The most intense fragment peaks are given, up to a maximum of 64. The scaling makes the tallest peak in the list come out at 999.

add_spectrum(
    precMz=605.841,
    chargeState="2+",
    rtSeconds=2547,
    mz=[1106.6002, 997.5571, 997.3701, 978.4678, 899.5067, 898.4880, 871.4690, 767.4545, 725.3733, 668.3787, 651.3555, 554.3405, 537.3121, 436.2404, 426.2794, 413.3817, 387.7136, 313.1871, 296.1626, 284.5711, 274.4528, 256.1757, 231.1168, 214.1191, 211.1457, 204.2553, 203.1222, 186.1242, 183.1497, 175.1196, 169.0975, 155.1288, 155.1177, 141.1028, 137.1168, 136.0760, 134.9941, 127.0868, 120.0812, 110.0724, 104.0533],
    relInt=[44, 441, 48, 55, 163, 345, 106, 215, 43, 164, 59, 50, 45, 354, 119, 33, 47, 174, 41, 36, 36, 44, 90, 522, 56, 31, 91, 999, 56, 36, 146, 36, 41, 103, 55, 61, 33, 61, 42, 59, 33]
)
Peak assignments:
y1 +K[Label:13C(6)15N(2)]: 155.1288
y2 +T: 256.1757
y4 +GL: 426.2794
y5 +Q: 554.3405
y6 +N: 668.3787
y7 +V: 767.4545
y8 +M: 898.4880
y9 +V: 997.5571
b2 +NV: 214.1191
b3 +V: 313.1871
y1-H2O: 137.1168
y5-NH3: 537.3121
y6-NH3: 651.3555
b3-NH3: 296.1626
a2: 186.1242
int(VM-CO): 203.1222
int(VM): 231.1168
imm. M: 104.0533
Suggested sequence: NVVMVNQGLTK[Label:13C(6)15N(2)]
Conf.: 99%
Not ruled out: n/a
Formula: C45[13C]6H91N13[15N]2O16S
Calculated monoisotopic mass: 1209.6631 Da
Matched intensity: 68%
Bond coverage: 8 of 10
Protein match: G2/mitotic-specific cyclin-B1 (CCNB1, P14635)
Protein's organism: Homo sapiens
Order not shown by the fragments: N1-V2, G8-L9

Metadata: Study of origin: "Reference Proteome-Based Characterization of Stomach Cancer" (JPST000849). Material from Homo sapiens was analysed. Experimental condition: strain: SNU-16; material: cells; health: stomach cancer; fraction: fraction 6. Proteolysis was carried out with trypsin. Tandem mass spectra were obtained on Q Exactive by means of HCD fragmentation.